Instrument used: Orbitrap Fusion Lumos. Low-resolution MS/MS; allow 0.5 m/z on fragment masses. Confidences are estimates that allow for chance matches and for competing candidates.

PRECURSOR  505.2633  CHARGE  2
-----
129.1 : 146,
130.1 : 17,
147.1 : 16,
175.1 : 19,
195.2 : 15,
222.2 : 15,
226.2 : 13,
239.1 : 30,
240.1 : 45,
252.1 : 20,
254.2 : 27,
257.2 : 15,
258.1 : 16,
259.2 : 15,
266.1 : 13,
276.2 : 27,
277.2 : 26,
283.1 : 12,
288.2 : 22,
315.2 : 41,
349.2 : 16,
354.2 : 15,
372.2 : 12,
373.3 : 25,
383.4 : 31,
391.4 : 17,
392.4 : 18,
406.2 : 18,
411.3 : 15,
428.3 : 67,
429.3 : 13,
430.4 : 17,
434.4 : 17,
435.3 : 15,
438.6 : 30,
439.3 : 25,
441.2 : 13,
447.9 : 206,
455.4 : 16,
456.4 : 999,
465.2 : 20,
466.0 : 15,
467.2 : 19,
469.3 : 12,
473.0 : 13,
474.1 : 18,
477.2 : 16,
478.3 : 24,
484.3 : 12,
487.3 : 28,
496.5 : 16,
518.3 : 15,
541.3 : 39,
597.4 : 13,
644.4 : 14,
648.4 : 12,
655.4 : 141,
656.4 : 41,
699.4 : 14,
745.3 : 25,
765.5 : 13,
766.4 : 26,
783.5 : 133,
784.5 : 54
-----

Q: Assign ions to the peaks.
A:
315.2	y3-H3PO4
428.3	y4-H3PO4
541.3	y5-H3PO4
655.4	y6-H3PO4
783.5	y7-H3PO4
239.1	b2-H2O
240.1	b2-NH3
456.4	p-H3PO4++
429.3	y4-H3PO4 M+1
656.4	y6-H3PO4 M+1
784.5	y7-H3PO4 M+1

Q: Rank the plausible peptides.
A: KQNLLAS[Phospho]R
Estimated confidence: 0.99

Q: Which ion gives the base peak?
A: The annotation at m/z 456.4 is p-H3PO4++, which stands for the whole peptide after loss of phosphoric acid.

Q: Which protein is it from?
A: Voltage-dependent P/Q-type calcium channel subunit alpha-1A (CACNA1A, O00555), residues 783 to 790.